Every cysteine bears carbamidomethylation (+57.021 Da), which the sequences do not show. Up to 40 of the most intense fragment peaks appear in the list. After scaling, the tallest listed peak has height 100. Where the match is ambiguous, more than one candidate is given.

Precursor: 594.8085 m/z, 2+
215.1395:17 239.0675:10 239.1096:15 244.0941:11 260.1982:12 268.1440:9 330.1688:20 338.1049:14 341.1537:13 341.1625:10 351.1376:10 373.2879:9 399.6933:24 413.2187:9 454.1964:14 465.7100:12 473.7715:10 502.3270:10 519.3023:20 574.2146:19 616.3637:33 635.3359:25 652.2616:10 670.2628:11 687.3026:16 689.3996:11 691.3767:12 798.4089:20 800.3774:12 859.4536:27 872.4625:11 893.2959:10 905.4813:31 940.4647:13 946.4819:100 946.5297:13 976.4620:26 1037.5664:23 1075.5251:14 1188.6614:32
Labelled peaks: 260.1982 y(2) +LK, 373.2879 y(3) +L, 502.3270 y(4) +E, 616.3637 y(5) +N, 859.4536 y(7) +NE, 946.4819 y(8) +S, 1075.5251 y(9) +E, 330.1688 b(3) +LES, 687.3026 b(6) +NEN, 670.2628 b(6)-NH3, 215.1395 a(2)
Leading candidate: LESNENELLK, probability 99%
PTMs: none | Molecular formula: C50H85N13O20 | Calculated mass: 1187.6034 Da | Bond coverage: 7 of 9 | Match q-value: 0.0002 | Precursor neutral mass: 1187.602 Da | Order taken from the database: N4-E5, L9-K10

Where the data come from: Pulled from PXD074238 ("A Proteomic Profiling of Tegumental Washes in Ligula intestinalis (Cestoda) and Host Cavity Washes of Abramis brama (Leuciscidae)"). The sample: extract: PBS wash with protease inhibitors. Protease for the digest: trypsin. Measurements were performed with timsTOF Pro as the instrument.